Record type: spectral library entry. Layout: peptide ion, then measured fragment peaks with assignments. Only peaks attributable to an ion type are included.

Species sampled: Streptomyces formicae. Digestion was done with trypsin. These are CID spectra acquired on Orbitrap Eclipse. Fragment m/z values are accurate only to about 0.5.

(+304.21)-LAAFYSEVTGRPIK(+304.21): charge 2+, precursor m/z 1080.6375
<peaks>
390.27(1494) "a(1)"
418.31(2798) "b(1)"
451.29(2427) "y(1)"
489.27(3928) "b(2)"
560.44(5566) "b(3)"
661.41(4229) "y(3)"
707.42(4619) "b(4)"
750.41(1755) "b(11)^2"
817.43(953) "y(4)"
855.49(1661) "b(13)^2"
870.50(5020) "b(5)"
871.65(1187) "b(5)+i"
874.46(2119) "y(5)"
957.50(1267) "b(6)"
975.64(5454) "y(6)"
1057.60(2374) "y(7)-NH3"
1068.56(1610) "b(7)-H2O"
1074.66(1281) "y(7)"
1086.51(1179) "b(7)"
1185.69(4744) "b(8)"
1203.75(2179) "y(8)"
1286.66(2224) "b(9)"
1290.79(7324) "y(9)"
1291.70(990) "y(9)+i"
1453.83(7314) "y(10)"
1454.98(1071) "y(10)+i"
1499.85(4304) "b(11)"
1600.88(8887) "y(11)"
1601.72(2246) "y(11)+i"
1671.90(4653) "y(12)"
1709.91(4116) "b(13)"
1742.94(10000) "y(13)"
1743.85(1102) "y(13)+i"
</peaks>
Confidence: 0.99

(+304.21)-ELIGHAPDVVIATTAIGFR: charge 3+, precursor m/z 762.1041
<peaks>
379.21(990) "y(3)"
427.74(3414) "b(5)^2"
463.25(3274) "b(6)^2"
569.22(1078) "b(8)^2"
618.89(2495) "b(9)^2"
660.45(940) "b(3)"
664.42(1163) "y(6)"
668.84(2748) "b(10)^2"
717.47(2945) "b(4)"
718.41(950) "b(4)+i"
724.95(1986) "b(11)^2"
836.46(2554) "y(8)"
837.54(1481) "y(8)+i"
860.47(10000) "y(17)-H2O^2"
925.52(2088) "b(6)"
949.60(2182) "y(9)"
1048.67(1133) "y(10)"
1359.73(3805) "y(13)"
1360.78(3854) "y(13)+i"
</peaks>
Confidence: 0.99

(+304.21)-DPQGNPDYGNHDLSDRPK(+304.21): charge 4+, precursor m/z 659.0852
<peaks>
352.73(670) "y(3)^2"
420.22(3398) "b(1)"
421.13(734) "b(1)+i"
510.29(832) "y(6)^2"
536.29(2052) "y(11)^3"
548.28(304) "y(2)"
606.90(10000) "y(13)^3"
645.15(1495) "b(3)"
646.30(448) "b(3)+i"
702.35(732) "b(4)"
721.88(1698) "y(10)^2"
738.70(1437) "y(17)^3"
803.35(1697) "y(11)^2"
807.81(359) "b(12)^2"
816.38(2651) "b(5)"
817.37(1794) "b(5)+i"
860.86(349) "y(12)^2"
909.93(4050) "y(13)^2"
994.99(300) "y(15)^2"
1000.54(1092) "a(7)"
1028.47(732) "b(7)"
1029.60(443) "b(7)+i"
</peaks>
Confidence: 0.99

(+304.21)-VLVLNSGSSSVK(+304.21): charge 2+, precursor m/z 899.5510
<peaks>
376.16(1504) "a(1)"
404.27(5635) "b(1)"
451.31(4998) "y(1)"
517.33(5474) "b(2)"
518.38(1173) "b(2)+i"
550.36(1501) "y(2)"
616.45(7017) "b(3)"
637.45(1543) "y(3)"
724.45(1481) "y(4)"
729.56(6147) "b(4)"
811.67(1107) "y(5)"
843.57(4021) "b(5)"
868.52(2664) "y(6)"
890.50(1481) "p-H2O^2"
930.50(760) "b(6)"
955.53(3921) "y(7)"
987.57(1094) "b(7)"
1052.57(1073) "y(8)-NH3"
1069.55(7559) "y(8)"
1070.53(1699) "y(8)+i"
1143.64(1472) "b(9)-H2O"
1161.69(1486) "b(9)"
1165.58(983) "y(9)-NH3"
1182.66(10000) "y(9)"
1230.73(1622) "b(10)-H2O"
1248.73(1870) "b(10)"
1281.72(5542) "y(10)"
1329.73(3342) "b(11)-H2O"
1347.75(3210) "b(11)"
1377.72(981) "y(11)-NH3"
1394.84(9497) "y(11)"
1395.77(1003) "y(11)+i"
</peaks>
Confidence: 0.99

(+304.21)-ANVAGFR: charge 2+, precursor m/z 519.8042
<peaks>
174.99(2757) "y(1)"
305.17(2627) "y(2)-NH3"
362.15(4727) "y(3)-NH3"
376.25(2881) "b(1)"
379.19(524) "y(3)"
433.16(1483) "y(4)-NH3"
450.21(904) "y(4)"
490.26(2194) "b(2)"
510.82(10000) "p-H2O^2"
549.33(932) "y(5)"
589.31(3868) "b(3)"
646.32(676) "y(6)-NH3"
660.42(9558) "b(4)"
663.31(3536) "y(6)"
717.39(8165) "b(5)"
718.47(530) "b(5)+i"
836.44(1424) "a(6)"
864.47(7677) "b(6)"
</peaks>
Confidence: 0.99